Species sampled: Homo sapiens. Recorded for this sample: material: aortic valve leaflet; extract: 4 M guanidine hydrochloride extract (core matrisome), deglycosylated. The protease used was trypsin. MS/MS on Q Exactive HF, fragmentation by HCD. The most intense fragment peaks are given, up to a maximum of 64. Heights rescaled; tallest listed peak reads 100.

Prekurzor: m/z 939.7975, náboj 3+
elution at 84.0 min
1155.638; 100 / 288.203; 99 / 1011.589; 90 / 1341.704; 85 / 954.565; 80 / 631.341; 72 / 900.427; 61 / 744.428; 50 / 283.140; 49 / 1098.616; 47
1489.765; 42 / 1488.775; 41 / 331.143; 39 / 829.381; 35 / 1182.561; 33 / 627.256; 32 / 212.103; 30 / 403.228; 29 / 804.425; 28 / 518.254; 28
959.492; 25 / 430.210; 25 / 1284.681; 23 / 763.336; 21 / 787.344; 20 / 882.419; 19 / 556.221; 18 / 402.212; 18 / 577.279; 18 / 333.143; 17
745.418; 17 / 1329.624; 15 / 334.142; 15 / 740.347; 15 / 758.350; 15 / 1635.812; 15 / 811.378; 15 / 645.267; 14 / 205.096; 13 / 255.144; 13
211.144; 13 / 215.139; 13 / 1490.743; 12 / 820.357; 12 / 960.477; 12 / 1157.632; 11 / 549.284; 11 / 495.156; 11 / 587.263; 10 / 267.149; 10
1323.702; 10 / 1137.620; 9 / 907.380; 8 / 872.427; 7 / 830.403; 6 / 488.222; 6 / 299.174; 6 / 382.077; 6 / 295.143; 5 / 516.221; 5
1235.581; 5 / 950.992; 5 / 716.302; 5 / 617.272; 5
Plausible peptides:
#1 ELGC(+57.02)GGALAAPGGAFFGEGSGPIILDDLR | 99%
Precursor mass error: -3.4 ppm | Bonds covered: 17 of 28 | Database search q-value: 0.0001 | Protein match: Soluble scavenger receptor cysteine-rich domain-containing protein SSC5D (SSC5D, A1L4H1) | Neutral mass: 2816.371 Da | Order taken from the database: E1-A7, P11-A14, P22-I23, L28-R29
Peak labels: {"int FG": 205.096, "int PI": 211.144, "int PGG": 212.103, "a2": 215.139, "int FF-CO": 267.149, "int APGG": 283.140, "y2": 288.203, "int FF": 295.143, "int GGAL": 299.174, "int LGC(+57.02)": 331.143, "int FGE": 334.142, "y3": 403.228, "int PGGAF": 430.210, "y4": 518.254, "b6-H2O": 556.221, "int PGGAFF": 577.279, "a7": 617.272, "b7-H2O": 627.256, "y5": 631.341, "b7": 645.267, "b8-H2O": 740.347, "y6": 744.428, "b8": 758.350, "b9-H2O": 811.378, "b9": 829.381, "a10": 872.427, "b10-H2O": 882.419, "b10": 900.427, "y8": 954.565, "y19²⁺": 959.492, "y9": 1011.589, "y10": 1098.616, "y11-H2O": 1137.620, "y11": 1155.638, "b14": 1182.561, "y12": 1284.681, "y13-H2O": 1323.702, "b15": 1329.624, "y13": 1341.704, "y14": 1488.775}